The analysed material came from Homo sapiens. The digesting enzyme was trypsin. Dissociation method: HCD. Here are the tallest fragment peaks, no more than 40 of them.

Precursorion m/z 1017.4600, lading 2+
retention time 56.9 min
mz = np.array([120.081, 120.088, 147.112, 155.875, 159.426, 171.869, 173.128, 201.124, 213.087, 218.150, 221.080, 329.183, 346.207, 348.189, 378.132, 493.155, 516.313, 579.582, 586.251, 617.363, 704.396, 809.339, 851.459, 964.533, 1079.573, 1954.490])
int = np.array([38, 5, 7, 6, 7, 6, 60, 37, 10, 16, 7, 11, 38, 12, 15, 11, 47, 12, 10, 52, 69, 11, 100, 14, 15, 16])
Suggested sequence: SIFDDDM(+15.99)DDIFSTGIQAK (90%)
Formula: C87H132N20O34S; Mass error: +5.8 ppm; Cleavages seen: 11 of 17; Protein: WASH complex subunit 2C (WASHC2C, Q9Y4E1); Protein positions: 1289-1306; Organism: Homo sapiens
Fragment ions: 120.081 (Imm-F) | 147.112 (y1) | 173.128 (a2) | 201.124 (b2) | 218.150 (y2) | 329.183 (y3-NH3) | 346.207 (y3) | 348.189 (b3) | 378.132 (int FDD) | 493.155 (int FDDD) | 516.313 (y5) | 617.363 (y6) | 704.396 (y7) | 851.459 (y8) | 964.533 (y9) | 1079.573 (y10)